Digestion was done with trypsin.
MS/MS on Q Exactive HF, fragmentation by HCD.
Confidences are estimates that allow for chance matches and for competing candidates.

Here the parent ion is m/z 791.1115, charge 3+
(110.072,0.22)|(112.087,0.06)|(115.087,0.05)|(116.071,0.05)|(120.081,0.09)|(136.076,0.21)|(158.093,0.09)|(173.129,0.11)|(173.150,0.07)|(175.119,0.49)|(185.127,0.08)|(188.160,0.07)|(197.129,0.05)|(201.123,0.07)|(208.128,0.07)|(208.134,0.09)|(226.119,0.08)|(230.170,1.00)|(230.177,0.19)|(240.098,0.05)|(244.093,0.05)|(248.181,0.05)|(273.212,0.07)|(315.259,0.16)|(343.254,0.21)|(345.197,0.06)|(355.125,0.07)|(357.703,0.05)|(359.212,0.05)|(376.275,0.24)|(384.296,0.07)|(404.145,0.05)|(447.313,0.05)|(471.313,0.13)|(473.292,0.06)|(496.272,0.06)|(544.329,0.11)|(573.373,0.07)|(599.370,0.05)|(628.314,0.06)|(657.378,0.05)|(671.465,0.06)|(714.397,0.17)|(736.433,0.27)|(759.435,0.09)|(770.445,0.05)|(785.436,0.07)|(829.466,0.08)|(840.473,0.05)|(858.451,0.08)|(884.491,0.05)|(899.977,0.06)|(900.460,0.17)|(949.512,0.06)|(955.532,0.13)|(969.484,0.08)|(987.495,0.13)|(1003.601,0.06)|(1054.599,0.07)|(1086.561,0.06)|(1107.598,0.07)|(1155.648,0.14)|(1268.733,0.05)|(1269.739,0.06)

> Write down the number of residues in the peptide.
The peptide has 20 residues.

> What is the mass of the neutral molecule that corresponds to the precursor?
Result 2370.313 Da; calc: (m/z − 1.00728) × 3.

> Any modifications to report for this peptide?
Yes. Present: a TMT 6/10/11-plex tag on the N-terminus.

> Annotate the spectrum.
m/z 175.12: y1
m/z 573.37: y5
m/z 759.44: y7
m/z 736.43: y14²⁺
m/z 829.47: y16²⁺
m/z 343.25: b1
m/z 471.31: b2
m/z 599.37: b3
m/z 714.40: b4
m/z 785.44: b5
m/z 900.46: b6
m/z 987.50: b7
m/z 1086.56: b8
m/z 899.98: b15²⁺
m/z 949.51: b16²⁺
m/z 158.09: y1-NH3
m/z 955.53: y9-NH3
m/z 1054.60: y10-NH3
m/z 1155.65: y11-NH3
m/z 1268.73: y12-NH3
m/z 969.48: b7-H2O
m/z 315.26: a1
m/z 173.13: TV-CO internal
m/z 201.12: TV internal
m/z 244.09: QD internal
m/z 112.09: imm(R-NH3)
m/z 230.17: whole tag
m/z 1269.74: y12-NH3 iso1

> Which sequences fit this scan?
{"(tmt)-IQQDADSVITVGRGEVVTVR": 0.99}